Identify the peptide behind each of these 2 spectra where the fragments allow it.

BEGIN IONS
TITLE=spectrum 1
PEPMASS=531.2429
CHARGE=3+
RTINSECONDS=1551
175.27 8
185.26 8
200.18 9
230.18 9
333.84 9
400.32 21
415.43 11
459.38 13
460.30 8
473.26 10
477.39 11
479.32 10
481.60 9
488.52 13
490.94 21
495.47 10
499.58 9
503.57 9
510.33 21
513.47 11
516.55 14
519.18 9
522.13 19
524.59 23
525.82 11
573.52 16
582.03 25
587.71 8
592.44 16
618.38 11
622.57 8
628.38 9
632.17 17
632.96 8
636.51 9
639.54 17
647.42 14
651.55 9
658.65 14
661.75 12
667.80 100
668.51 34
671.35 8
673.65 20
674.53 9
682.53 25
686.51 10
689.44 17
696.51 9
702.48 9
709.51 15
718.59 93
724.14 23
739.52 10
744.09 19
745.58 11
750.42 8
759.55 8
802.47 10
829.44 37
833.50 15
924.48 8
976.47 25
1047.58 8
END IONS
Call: [+57.0215]-VTGDDAFYHEGPAR [0.80] / something unlisted [0.20]
Measured neutral mass: 1590.707 Da
Fragment ions: 175.27 (y1+); 230.18 (a2+); 333.84 (y6++); 400.32 (y4+); 415.43 (y7++); 524.59 (y9++); 582.03 (y10++); 639.54 (y11++); 667.80 (y12++); 709.51 (b13++ or y13-H2O++); 718.59 (y13++); 829.44 (y7+); 976.47 (y8+); 1047.58 (y9+)

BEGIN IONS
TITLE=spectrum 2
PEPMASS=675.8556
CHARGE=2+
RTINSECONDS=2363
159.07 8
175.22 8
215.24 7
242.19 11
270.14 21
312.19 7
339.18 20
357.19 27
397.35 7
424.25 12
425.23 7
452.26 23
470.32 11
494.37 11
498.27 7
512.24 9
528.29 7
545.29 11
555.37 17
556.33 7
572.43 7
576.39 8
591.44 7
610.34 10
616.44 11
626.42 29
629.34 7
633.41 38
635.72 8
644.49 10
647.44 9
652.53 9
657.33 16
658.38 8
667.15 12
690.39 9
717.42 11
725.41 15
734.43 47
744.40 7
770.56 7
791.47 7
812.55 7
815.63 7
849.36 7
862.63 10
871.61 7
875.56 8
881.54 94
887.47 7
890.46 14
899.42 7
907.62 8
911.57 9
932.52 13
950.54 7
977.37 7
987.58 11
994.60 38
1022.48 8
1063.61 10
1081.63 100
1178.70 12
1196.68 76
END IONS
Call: [+57.0215]-PDSLFTPFTLR [0.75] / PD[+57.0215]SLFTPFTLR [0.05] / something unlisted [0.20]
Too few site-determining ions to place the modification firmly.
Measured neutral mass: 1349.697 Da
Fragment ions under the best match: 175.22 (y1+); 242.19 (a2+); 270.14 (b2+); 339.18 (b3-H2O+); 357.19 (b3+); 452.26 (b4-H2O+); 470.32 (b4+); 616.44 (y5-NH3+); 633.41 (y5+); 667.15 (parent-H2O++); 690.39 (a6+); 717.42 (y6-NH3+); 734.43 (y6+); 815.63 (b7+); 881.54 (y7+); 994.60 (y8+); 1063.61 (b9+ or y9-H2O+); 1081.63 (y9+); 1178.70 (y10-H2O+); 1196.68 (y10+)

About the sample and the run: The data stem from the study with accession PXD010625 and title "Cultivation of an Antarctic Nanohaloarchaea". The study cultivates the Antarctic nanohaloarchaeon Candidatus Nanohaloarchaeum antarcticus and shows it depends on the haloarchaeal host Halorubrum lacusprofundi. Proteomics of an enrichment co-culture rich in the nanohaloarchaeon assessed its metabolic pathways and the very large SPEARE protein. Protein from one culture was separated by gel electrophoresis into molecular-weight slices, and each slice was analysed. The sample was digested using trypsin. The instrument used was Orbitrap Fusion Lumos. Fragment m/z values are accurate only to about 0.5.